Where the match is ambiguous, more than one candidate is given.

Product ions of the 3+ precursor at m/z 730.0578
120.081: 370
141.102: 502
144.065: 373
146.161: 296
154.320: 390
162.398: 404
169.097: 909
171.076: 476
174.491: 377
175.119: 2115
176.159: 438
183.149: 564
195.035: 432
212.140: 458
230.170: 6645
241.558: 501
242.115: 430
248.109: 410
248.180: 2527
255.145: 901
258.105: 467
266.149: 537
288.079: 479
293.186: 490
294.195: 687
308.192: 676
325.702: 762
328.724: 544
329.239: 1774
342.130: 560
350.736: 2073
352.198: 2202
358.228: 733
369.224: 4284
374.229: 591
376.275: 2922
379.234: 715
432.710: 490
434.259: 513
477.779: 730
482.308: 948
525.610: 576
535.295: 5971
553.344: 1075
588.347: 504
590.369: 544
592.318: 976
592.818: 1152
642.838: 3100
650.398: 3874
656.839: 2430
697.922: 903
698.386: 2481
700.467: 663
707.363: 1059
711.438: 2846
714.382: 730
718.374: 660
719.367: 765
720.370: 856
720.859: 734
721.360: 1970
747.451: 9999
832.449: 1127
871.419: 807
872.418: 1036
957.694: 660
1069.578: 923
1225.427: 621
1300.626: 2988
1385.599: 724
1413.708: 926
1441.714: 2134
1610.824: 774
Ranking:
1) [TMT6plex]-RQTLPEDNEEPPALPPR, 98%
Mods: a TMT 6/10/11-plex tag on the N-terminus | Theoretical neutral mass: 2187.1487 Da | Mass error: +1.3 ppm | Explained intensity: 58% | Bonds covered: 11 of 16 | Source protein: Hematopoietic lineage cell-specific protein (HCLS1, P14317) | Residues: 331-347 | Organism: Homo sapiens | Cleavage: one end was not made by the enzyme | Order not fixed by the main ion series: R1-T3, L4-E6
Peak identities:
175.119: y1
369.224: y3
482.308: y4
553.344: y5
650.398: y6
325.702: y6^2
747.451: y7
374.229: y7^2
308.192: b3^2
477.779: b6^2
1069.578: b7
535.295: b7^2
592.318: b8^2
656.839: b9^2
1441.714: b10
721.360: b10^2
255.145: y2-NH3
352.198: y3-NH3
711.438: b4-NH3
1413.708: a10
141.102: internal PA-CO
169.097: internal PA
266.149: internal PPA
342.130: internal PED
379.234: internal PPAL
230.170: intact tag
592.818: b8^2 isotope

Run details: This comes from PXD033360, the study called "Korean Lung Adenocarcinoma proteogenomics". Sample source (organism): Homo sapiens. The sample: material: lung tissue; clinical group: never-smoker lung adenocarcinoma without EGFR or ALK alteration; extract: tryptic peptides, high-pH reversed-phase fraction, global proteome; fraction: 11. Enzyme: trypsin. How were the spectra acquired? On Q Exactive, using HCD.